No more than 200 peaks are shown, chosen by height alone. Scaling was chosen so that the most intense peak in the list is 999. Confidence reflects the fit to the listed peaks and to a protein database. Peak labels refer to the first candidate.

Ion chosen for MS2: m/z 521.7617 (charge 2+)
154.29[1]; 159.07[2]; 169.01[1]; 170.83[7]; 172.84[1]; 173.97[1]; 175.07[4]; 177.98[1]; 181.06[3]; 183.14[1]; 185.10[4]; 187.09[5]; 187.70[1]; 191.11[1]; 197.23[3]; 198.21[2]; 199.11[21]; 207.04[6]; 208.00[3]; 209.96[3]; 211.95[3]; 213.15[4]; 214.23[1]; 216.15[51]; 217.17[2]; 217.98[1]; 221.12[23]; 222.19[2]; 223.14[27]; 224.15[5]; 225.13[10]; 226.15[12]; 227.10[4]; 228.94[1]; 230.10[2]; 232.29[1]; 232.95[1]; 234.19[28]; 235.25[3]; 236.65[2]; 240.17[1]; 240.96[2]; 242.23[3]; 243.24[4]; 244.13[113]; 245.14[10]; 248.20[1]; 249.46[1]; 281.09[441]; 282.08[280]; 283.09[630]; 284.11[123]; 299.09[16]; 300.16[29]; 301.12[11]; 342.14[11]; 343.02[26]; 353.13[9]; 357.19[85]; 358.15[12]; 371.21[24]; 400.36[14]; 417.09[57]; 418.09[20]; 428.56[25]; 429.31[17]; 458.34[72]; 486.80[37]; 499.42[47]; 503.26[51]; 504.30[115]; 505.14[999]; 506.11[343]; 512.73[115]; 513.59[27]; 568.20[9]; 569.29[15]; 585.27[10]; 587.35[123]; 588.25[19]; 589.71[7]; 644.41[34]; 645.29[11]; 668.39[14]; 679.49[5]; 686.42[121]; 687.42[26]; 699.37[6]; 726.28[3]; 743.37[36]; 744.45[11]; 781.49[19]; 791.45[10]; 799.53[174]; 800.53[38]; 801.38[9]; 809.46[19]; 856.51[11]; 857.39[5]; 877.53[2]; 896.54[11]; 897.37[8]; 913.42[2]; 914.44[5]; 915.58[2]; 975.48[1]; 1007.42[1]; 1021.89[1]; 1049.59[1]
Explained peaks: y2+ +SK (234.19); y3+ +H (371.21); y4+ +S (458.34); y5+ +E (587.35); y6+ +V (686.42); y7+ +L (799.53); b2+ +GE(+57.02) (244.13); b3+ +L (357.19); a6+ (644.41); precursor-H2O++ (512.73); b3+ iso1 (358.15); y5+ iso1 (588.25); y6+ iso1 (687.42); y7+ iso1 (800.53)
Best match: GE(+57.02)LVESHSK (low, 45%) / (+57.02)-GELVESHSK (very low, 30%)
Observed mass: 1041.509 Da

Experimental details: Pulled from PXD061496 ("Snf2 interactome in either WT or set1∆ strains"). The origin of the sample is Saccharomyces cerevisiae. The study asks whether the histone H3K4 methyltransferase complex SET1C/COMPASS interacts with and methylates the SWI/SNF remodeler subunit Snf2 in vivo. GFP-tagged Snf2 was affinity-purified with GFP nanobodies from wild-type and set1 deletion yeast strains (three biological replicates each, plus untagged controls), and co-purifying proteins and modifications were identified by LC-MS/MS. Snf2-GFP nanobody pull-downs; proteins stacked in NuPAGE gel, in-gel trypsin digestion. Sample conditions: material: Snf2-GFP affinity purification; extract: GFP nanobody pull-down, in-gel trypsin digest. Proteolysis: trypsin. Tandem mass spectra were obtained on Orbitrap Fusion. Expect fragment mass errors of up to 0.5 m/z.